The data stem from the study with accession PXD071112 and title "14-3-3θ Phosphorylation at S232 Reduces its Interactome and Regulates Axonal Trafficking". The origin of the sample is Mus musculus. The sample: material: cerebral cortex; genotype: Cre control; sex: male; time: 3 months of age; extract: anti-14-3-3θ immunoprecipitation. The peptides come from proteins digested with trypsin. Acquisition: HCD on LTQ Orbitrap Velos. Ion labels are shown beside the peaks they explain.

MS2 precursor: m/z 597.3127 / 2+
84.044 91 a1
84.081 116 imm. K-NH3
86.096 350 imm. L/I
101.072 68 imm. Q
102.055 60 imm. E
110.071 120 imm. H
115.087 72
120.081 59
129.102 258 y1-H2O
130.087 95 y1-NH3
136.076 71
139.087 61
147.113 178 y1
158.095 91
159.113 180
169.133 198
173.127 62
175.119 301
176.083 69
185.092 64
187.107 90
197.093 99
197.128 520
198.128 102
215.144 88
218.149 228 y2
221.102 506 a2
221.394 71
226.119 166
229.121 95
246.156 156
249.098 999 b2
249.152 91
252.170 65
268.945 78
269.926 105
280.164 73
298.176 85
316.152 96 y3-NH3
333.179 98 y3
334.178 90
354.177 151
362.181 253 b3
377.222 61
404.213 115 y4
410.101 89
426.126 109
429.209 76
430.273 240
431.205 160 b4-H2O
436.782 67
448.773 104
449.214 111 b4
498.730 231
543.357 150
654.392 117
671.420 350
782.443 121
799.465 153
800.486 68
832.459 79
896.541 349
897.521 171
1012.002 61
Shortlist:
1. [Gln->pyro-Glu]-QHLSVELADAK [0.99]
PTMs: cyclisation to pyroglutamate on the N-terminus
Chemical formula: C52H84N14O18
Explained intensity: 40%
Order not shown by the fragments: Q1-H2, V5-L7